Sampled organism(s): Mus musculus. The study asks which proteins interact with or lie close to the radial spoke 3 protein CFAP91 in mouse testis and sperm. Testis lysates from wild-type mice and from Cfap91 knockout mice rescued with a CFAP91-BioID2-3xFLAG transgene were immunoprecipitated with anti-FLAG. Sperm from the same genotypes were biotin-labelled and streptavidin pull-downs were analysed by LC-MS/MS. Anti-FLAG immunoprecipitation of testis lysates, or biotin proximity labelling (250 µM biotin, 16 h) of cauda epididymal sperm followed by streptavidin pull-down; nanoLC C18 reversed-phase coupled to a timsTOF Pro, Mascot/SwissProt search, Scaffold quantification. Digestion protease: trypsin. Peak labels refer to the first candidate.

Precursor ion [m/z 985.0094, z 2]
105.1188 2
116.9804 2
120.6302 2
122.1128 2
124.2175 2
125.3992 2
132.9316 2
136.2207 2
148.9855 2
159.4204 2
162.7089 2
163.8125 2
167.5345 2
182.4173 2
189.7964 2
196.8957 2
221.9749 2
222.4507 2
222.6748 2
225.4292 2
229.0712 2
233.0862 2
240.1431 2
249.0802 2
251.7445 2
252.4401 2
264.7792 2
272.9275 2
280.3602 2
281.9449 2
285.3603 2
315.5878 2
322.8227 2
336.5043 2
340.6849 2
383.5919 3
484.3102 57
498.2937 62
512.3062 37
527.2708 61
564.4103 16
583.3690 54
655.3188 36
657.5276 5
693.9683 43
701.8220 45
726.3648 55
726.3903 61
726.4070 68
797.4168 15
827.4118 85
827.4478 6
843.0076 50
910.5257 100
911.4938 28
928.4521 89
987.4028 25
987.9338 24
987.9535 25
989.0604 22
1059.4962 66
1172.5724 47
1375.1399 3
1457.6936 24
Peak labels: 484.3102 a4; 512.3062 b4; 527.2708 y4; 655.3188 y5; 726.3648 y6; 726.4070 b6; 827.4118 y7; 910.5257 b8; 928.4521 y8; 1059.4962 y9; 1172.5724 y10; 1457.6936 y13
Peptide call: (+57.02)-IIEVVDAIMTTAQSHQR
Reliability: 0.70